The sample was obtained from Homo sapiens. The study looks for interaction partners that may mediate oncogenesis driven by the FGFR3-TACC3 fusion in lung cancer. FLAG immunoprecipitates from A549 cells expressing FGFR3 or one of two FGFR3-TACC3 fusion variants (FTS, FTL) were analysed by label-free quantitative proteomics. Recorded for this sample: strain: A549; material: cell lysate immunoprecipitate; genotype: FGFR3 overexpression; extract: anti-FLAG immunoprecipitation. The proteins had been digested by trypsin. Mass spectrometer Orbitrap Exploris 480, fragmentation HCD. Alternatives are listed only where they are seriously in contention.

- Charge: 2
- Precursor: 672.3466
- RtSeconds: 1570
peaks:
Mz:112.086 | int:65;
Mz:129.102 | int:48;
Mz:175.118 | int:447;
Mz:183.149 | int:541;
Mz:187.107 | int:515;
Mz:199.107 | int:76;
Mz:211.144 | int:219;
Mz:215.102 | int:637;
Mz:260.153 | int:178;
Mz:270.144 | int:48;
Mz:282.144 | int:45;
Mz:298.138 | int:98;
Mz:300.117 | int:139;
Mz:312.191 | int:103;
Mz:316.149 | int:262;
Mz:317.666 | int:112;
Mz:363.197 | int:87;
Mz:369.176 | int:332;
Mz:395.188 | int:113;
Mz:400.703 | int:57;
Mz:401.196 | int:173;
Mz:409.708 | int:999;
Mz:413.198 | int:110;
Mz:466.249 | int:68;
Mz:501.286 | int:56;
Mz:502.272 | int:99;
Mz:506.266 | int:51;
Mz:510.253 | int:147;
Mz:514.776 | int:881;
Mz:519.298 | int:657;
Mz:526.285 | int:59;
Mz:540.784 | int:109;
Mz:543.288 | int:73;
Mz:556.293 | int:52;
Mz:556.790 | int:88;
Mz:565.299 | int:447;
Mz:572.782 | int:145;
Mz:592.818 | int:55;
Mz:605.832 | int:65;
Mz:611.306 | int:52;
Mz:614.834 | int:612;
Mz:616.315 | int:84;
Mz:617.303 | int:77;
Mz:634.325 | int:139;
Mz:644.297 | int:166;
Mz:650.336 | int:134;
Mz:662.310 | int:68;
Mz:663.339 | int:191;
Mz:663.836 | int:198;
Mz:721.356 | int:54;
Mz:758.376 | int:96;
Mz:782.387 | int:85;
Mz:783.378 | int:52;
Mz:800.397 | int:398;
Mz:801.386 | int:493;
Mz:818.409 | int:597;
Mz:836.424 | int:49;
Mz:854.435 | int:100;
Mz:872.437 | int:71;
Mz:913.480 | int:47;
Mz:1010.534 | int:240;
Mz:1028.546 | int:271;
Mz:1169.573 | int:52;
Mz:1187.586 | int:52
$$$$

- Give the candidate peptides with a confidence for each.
  * DVTPIPSDSTRR (prob. 99%)

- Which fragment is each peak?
  R-NH3 immonium 112.086, y1 175.118, internal PI-CO 183.149, a2 187.107, internal TP 199.107, internal PI 211.144, b2 215.102, b3-H2O 298.138, internal PSD 300.117, internal TPI 312.191, b3 316.149, b4-H2O 395.188, y7-H2O++ 400.703, y7-NH3++ 401.196, y7++ 409.708, b4 413.198, y8++ 466.249, y4-H2O 501.286, y4-NH3 502.272, y9-NH3++ 506.266, internal PIPSD 510.253, y9++ 514.776, y4 519.298, b5 526.285, y10-H2O++ 556.293, y10-NH3++ 556.790, y10++ 565.299, y11-H2O++ 605.832, y11++ 614.834, y5-H2O 616.315, y5-NH3 617.303, y5 634.325, internal PSDSTR 644.297, precursor-H2O++ 663.339, precursor-NH3++ 663.836, y6 721.356, y7-H2O 800.397, y7-NH3 801.386, y7 818.409, y8-H2O 913.480, y9-H2O 1010.534, y9 1028.546, b11 1169.573

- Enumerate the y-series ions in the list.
  y1, y4, y5, y6, y7, y8, y9, y10 and y11.

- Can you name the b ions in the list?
  b2, b3, b4, b5 and b11.